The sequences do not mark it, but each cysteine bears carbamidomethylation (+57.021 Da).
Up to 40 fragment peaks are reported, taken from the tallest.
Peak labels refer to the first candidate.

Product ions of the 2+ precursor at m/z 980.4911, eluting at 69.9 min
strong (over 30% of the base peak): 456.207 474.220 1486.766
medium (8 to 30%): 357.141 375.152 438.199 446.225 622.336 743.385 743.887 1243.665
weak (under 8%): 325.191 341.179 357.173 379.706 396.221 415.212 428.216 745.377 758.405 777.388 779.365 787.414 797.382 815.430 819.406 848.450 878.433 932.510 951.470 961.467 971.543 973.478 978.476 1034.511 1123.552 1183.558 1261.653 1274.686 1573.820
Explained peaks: 1274.686 is y12; 1486.766 is y14; 743.887 is y14(2+); 375.152 is b4; 474.220 is b5; 357.141 is b4-18; 456.207 is b5-18; 446.225 is a5
Match: TADSVPDDDDLLSSILVGK (tentative, 60%) or none of these (tentative, 40%)
Neutral mass: 1958.968 Da

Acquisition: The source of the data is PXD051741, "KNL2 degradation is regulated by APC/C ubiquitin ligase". Origin (species): Arabidopsis thaliana. The proteins underwent trypsin digestion. Data were collected on maXis.